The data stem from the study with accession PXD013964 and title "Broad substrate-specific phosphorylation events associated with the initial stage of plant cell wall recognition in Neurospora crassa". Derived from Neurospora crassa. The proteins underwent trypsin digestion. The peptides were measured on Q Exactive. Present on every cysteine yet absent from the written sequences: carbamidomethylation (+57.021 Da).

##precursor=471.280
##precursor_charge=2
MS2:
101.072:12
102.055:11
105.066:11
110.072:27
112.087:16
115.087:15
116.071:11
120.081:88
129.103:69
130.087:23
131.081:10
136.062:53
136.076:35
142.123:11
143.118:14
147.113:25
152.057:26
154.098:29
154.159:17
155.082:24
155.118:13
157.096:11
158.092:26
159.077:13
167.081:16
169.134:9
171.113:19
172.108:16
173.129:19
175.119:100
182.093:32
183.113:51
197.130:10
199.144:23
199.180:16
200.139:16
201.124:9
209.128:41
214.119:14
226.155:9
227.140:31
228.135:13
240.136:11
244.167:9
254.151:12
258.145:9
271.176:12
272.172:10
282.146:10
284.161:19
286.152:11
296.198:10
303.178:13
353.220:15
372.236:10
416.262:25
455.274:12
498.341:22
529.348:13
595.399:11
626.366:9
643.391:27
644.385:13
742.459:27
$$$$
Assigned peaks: 175.119 (y1 +R), 303.178 (y2 +Q), 416.262 (y3 +L), 529.348 (y4 +I), 643.391 (y5 +N), 742.459 (y6 +V), 158.092 (y1-NH3), 286.152 (y2-NH3), 626.366 (y5-NH3), 182.093 (b2-H2O), 282.146 (b3-NH3), 101.072 (a1), 172.108 (a2), 271.176 (a3), 112.087 (immonium R-NH3)
Peptide call: QAVNILQR, 99%
Modifications: none; Matched intensity: 26%; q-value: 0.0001; Precursor neutral mass: 940.545 Da; Order taken from the database: Q1-A2